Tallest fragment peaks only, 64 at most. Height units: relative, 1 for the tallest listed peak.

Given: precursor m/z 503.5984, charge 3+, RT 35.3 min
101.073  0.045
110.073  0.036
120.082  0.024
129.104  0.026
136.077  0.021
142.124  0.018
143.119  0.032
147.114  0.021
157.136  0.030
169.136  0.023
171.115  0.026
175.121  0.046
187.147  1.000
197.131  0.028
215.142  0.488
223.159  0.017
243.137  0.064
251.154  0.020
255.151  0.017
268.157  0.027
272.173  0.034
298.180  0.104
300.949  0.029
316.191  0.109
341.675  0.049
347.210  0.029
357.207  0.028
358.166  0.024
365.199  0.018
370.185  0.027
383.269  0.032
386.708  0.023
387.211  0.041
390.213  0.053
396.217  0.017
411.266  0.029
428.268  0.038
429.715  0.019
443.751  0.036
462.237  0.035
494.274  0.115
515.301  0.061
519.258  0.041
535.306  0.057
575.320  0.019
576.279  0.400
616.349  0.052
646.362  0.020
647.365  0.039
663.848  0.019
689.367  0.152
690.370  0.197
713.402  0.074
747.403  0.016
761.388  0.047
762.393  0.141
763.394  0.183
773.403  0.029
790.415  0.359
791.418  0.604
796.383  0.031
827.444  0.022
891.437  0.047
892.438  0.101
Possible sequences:
* HINIGM(+15.99)GGPTSGVPR (prob. 0.90)
Formula: C63H105N21O20S
Calculated mass: 1507.7565 Da
Error: +11.1 ppm
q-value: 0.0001
Ions assigned: immonium H 110.073, y1 175.121, a2 223.159, b2 251.154, y2-17 255.151, b5^2 268.157, y2 272.173, b6^2 341.675, y7^2 357.207, b3 365.199, b7^2 370.185, y4 428.268, y5 515.301, b5 535.306, y6 616.349, y7 713.402, b8 796.383, y9 827.444
Further peaks fit a co-eluting peptide: TLTLGETNR, charge 2, m/z 502.78; its peaks: b2 215.142, b3 316.191, y3 390.213, y4 519.258, y5 576.279, y6 689.367, y7 790.415

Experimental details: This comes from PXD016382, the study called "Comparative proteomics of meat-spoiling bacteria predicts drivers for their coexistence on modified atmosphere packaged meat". Sample conditions: material: bacterial cells; medium: meat simulation medium; time: exponential growth phase. For digestion, trypsin was used. Note that the data were acquired on Q Exactive HF-X with HCD fragmentation.